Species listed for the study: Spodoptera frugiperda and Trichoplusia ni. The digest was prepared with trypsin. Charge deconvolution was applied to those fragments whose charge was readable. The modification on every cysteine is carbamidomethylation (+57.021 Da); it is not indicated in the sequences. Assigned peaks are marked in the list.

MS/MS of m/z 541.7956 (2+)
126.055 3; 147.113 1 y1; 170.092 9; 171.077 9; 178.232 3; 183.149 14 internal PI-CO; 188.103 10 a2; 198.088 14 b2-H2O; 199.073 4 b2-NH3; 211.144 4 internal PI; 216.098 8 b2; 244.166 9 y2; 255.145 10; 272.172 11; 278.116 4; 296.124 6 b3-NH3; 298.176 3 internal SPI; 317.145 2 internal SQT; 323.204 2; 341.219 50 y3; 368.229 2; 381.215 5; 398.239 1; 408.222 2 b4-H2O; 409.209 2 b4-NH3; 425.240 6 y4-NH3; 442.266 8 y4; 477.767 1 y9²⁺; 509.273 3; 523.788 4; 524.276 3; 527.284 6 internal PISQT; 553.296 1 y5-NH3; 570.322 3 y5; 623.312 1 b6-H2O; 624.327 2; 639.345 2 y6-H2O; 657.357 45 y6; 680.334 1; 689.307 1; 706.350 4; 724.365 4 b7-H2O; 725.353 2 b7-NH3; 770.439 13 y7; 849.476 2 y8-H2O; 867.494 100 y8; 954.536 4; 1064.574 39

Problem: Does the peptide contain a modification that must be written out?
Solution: The answer is no.

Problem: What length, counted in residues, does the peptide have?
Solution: Its length is 10 residues.

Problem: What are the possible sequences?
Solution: QSPISQTPPK - 0.99

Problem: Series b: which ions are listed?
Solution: b2.

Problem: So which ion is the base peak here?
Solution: m/z 867.494, ion y8, the last 8 residues (PISQTPPK), charge 1+.